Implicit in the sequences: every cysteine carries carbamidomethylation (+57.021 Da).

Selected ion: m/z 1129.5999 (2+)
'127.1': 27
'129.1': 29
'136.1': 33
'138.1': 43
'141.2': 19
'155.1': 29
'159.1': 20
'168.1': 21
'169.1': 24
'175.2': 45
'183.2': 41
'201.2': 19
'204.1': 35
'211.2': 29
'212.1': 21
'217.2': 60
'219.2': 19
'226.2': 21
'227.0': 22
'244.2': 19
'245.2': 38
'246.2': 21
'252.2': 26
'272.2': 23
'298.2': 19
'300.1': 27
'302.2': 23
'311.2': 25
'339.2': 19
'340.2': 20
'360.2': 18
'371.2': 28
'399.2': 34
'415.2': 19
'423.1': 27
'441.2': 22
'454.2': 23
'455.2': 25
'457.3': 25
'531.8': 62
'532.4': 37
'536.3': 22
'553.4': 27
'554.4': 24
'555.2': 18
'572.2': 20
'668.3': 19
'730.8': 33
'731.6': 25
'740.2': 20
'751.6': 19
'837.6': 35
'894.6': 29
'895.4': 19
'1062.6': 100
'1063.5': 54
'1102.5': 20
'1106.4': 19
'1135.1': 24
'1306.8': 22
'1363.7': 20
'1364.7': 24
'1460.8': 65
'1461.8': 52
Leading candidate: EVDPLPFPGPFPAGPLAVAGGPR - high, 99%
Modifications: none; Error: -1.9 ppm; Matched intensity: 38%; Backbone bonds with an ion: 10 of 22; Source protein: Steroid hormone receptor ERR1 (ESRRA, P11474); Position in protein: 166-188; Protein's organism: Homo sapiens; Measured neutral mass: 2257.185 Da; Specificity: one end was not made by the enzyme
Ion assignments: 175.2 [y1]; 201.2 [a2]; 211.2 [b2-H2O]; 272.2 [y2]; 311.2 [y3-H2O]; 441.2 [b4]; 457.3 [y5]; 531.8 [y12^2]; 536.3 [b5-H2O]; 730.8 [y16^2]; 837.6 [y9]; 894.6 [y10]; 1062.6 [y12]; 1063.5 [y12 13C]; 1306.8 [y14]; 1363.7 [y15]; 1364.7 [b13]; 1460.8 [y16]; 1461.8 [y16 13C]

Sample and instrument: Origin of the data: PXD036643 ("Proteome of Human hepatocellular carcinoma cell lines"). The sample originates from Homo sapiens. Sample conditions: run type: fraction series; strain: HCCLM3; material: cultured cells; health: hepatocellular carcinoma; medium: DMEM with 10% fetal bovine serum; extract: whole-cell lysate tryptic peptides, high-pH reversed-phase fractionated; fraction: 1. Peptides were produced with trypsin as the protease. Acquired on Q Exactive HF with HCD. The fragment scans are low resolution (about ±0.5 m/z).